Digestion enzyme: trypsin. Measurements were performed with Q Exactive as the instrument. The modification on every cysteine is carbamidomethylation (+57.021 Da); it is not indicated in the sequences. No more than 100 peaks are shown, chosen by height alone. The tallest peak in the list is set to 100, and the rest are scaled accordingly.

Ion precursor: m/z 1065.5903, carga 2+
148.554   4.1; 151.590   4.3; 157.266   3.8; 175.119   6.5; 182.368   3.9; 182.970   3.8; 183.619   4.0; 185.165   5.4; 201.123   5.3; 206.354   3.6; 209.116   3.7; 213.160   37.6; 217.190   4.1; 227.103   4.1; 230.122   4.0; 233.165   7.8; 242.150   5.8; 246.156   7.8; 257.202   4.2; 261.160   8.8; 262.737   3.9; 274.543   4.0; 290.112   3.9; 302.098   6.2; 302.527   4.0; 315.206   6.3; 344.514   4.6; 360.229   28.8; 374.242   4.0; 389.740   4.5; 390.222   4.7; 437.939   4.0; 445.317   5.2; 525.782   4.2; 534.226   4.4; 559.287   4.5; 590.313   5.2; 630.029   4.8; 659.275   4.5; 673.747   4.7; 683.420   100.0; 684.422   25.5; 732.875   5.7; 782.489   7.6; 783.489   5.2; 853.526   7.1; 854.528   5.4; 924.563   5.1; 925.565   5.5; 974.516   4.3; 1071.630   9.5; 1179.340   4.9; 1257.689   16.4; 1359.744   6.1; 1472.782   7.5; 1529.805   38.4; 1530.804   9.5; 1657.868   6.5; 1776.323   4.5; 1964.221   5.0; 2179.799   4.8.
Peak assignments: y1 175.119, y2 246.156, y6 683.420, y7 782.489, y8 853.526, y9 924.563, y10 1071.630, y12 1257.689, y15 1472.782, y16 1529.805, b2 213.160, b3 360.229, a2 185.165, internal-LF-CO 233.165, internal-LQ 242.150, internal-LF 261.160, internal-LFL 374.242, y6 M+1 684.422, y7 M+1 783.489, y8 M+1 854.528, y9 M+1 925.565, y16 M+1 1530.804
Shortlist: {"VLFLQGGGTGEFAAVPLNLAR": "99%"}
PTMs: none | Theoretical neutral mass: 2129.1633 Da | Precursor error: +1.3 ppm | Explained intensity: 67% | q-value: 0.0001 | Residues the ladder does not order: V1-L2, L4-Q5, G7-T9, G10-E11, P16-L19